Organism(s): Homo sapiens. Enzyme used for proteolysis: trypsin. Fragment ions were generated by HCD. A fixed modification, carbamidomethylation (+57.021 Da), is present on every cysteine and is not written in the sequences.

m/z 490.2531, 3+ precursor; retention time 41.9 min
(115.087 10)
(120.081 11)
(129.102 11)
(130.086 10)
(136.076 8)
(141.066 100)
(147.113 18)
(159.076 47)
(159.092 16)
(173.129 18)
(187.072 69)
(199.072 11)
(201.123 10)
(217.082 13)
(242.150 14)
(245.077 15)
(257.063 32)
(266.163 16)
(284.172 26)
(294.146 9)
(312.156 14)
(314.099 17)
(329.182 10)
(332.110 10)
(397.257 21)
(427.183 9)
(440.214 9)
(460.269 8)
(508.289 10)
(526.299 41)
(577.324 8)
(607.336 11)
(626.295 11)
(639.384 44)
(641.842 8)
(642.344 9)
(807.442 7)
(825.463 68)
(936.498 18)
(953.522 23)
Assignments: y1 +K at 147.113, y2 +H at 284.172, y3 +I at 397.257, y4 +E at 526.299, y5 +L at 639.384, y6 +W at 825.463, y7 +Q at 953.522, y9^2+ +SI at 577.324, y10^2+ +E at 641.842, b2 +AD at 187.072, y1-H2O at 129.102, y1-NH3 at 130.086, y2-H2O at 266.163, y4-H2O at 508.289, y7-NH3 at 936.498, a2 at 159.076, internal SI-CO at 173.129, internal ES-H2O at 199.072, internal SI at 201.123, internal ES at 217.082, internal IQ at 242.150, internal DE at 245.077, internal DES-H2O at 314.099, internal SIQ at 329.182, internal DES at 332.110, Imm-W at 159.092, y10^2+ M+1 at 642.344
Suggested sequence: ADESIQWLEIHK
Conf.: almost certain, 99%
Mods: none
Theoretical neutral mass: 1467.7358 Da
Precursor mass error: +1.1 ppm
Share of listed intensity explained: 71%
Source protein: Protein FAM161B (FAM161B, Q96MY7)
Residues the ladder does not order: A1-D2, S4-I5